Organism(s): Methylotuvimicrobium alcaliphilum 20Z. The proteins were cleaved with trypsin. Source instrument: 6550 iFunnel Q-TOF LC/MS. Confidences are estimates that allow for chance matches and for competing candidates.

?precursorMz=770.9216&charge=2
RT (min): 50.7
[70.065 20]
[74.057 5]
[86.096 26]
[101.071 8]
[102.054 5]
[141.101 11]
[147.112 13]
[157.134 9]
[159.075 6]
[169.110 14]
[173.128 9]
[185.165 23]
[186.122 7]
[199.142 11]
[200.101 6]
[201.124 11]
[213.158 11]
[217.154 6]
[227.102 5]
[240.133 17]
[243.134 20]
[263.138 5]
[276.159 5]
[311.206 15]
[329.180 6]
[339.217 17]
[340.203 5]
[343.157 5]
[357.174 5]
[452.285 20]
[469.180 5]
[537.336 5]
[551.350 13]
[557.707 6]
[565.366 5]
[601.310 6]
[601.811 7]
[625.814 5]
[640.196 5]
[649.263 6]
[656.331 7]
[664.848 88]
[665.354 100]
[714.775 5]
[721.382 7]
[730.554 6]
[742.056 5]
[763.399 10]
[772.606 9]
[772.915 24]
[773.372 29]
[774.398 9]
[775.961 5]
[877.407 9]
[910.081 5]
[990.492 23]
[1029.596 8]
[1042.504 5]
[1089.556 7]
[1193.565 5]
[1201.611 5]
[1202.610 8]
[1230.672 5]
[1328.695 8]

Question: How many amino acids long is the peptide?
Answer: Residues: 14.

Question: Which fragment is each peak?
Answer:
mz,ion
665.354,y12(2+) 13C
664.848,y12(2+)
86.096,imm(L/I)
185.165,a2
990.492,y8
70.065,imm(P)
452.285,b5
240.133,PAA internal
551.350,b6
147.112,y1
213.158,b2
877.407,y7
1328.695,y12
101.071,imm(Q)
721.382,y13(2+)
1089.556,y9
656.331,y12-NH3(2+)
357.174,INE internal
102.054,imm(E)
276.159,y2

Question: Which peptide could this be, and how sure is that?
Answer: VLPAAVINEMVQEK
Posterior probability: 99%
Alternative assignments: none